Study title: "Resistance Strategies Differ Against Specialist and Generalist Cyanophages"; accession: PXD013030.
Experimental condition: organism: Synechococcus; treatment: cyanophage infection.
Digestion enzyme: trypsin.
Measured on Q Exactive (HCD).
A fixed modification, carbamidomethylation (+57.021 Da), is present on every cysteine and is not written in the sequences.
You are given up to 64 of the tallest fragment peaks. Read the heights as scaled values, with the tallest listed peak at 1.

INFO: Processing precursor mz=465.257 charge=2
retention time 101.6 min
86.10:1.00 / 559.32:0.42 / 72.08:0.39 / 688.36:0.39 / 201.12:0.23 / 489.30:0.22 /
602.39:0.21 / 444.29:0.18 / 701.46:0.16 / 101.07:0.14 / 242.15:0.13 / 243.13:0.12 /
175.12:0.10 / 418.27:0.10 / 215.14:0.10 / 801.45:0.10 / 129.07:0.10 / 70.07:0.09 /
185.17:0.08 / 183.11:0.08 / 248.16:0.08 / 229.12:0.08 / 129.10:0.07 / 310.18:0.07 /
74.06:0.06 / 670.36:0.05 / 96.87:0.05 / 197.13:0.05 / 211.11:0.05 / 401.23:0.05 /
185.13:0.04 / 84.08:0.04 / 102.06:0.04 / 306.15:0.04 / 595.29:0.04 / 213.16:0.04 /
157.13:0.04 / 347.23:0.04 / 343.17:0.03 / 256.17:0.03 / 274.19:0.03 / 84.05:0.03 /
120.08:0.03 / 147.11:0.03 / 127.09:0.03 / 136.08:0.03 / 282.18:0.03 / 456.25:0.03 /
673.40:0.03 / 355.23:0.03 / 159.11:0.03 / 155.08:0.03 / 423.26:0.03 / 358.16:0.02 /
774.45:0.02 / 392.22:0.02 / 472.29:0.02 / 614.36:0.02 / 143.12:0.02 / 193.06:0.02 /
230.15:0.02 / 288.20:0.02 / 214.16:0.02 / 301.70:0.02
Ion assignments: imm(V) = 72.08, imm(E-18) = 84.05, imm(L/I) = 86.10, a2 = 101.07, imm(E) = 102.06, b2 = 129.07, int AL-28 = 157.13, y1 = 175.12, int AL = 185.13, int LV-28 = 185.17, int LV = 213.16, a3 = 214.16, int LE-28 = 215.14, b3 = 242.15, int LE = 243.13, y2 = 274.19, int LED = 358.16, y7-18^2 = 392.22, y7^2 = 401.23, y4 = 444.29, p-18^2 = 456.25, y5 = 559.32, y6-18 = 670.36, y6 = 688.36, y7 = 801.45
Top candidate: GALEDGLVR, probability 0.99
Mods: none; Formula: C39H68N12O14; Calculated monoisotopic mass: 928.4978 Da; Intensity explained: 62%; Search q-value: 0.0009; Observed mass: 928.499 Da; Residues the ladder does not order: G1-A2, G6-L7
Probable co-eluting peptide: EVVLAAVTK, charge 2, m/z 465.29; its peaks: y1 = 147.11, b2 = 229.12, y2 = 248.16, y3 = 347.23, y4 = 418.27, y5 = 489.30, y6 = 602.39, y7 = 701.46